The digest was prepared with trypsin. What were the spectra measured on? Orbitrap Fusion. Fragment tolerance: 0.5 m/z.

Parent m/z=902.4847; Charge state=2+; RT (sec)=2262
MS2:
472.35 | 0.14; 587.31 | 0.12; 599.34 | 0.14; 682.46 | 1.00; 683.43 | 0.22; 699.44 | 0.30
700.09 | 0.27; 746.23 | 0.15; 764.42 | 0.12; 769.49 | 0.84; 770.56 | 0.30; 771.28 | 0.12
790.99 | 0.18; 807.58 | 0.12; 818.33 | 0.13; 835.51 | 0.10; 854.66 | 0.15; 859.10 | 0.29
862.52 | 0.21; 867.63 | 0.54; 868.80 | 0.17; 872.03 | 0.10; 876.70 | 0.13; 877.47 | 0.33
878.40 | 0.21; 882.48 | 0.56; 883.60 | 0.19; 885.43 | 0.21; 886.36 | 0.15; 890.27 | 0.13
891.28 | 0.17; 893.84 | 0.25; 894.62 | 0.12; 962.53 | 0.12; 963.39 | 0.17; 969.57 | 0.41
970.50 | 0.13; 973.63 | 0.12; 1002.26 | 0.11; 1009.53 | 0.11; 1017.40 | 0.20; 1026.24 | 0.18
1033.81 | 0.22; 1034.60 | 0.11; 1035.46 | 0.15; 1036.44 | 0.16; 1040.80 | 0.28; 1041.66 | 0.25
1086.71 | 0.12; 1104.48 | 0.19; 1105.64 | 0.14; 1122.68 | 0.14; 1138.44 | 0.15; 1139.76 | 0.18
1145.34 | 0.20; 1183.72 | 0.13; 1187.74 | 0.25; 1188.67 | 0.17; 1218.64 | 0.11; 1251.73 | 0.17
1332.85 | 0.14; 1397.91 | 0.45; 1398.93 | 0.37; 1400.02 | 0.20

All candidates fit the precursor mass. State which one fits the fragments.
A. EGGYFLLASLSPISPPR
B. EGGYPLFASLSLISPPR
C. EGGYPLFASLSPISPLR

Choice C, EGGYPLFASLSPISPLR. Matches (b and y ions) = 3 for A, 12 for B and 14 for C.

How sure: 99%
What each peak is: 682.46 [y6]; 769.49 [y7]; 882.48 [y8]; 1397.91 [y13]; 969.57 [y9]; 1398.93 [y13 isotope]; 770.56 [y7 isotope]; 699.44 [y13++]; 1187.74 [y11]; 683.43 [y6 isotope]; 1104.48 [b11-H2O]; 883.60 [y8 isotope]; 1188.67 [y11 isotope]; 1035.46 [b10]; 1105.64 [b11-H2O isotope]; 599.34 [b6-H2O]; 472.35 [y4]; 1122.68 [b11]; 1332.85 [b13]; 970.50 [y9 isotope]; 764.42 [b7]; 835.51 [b8]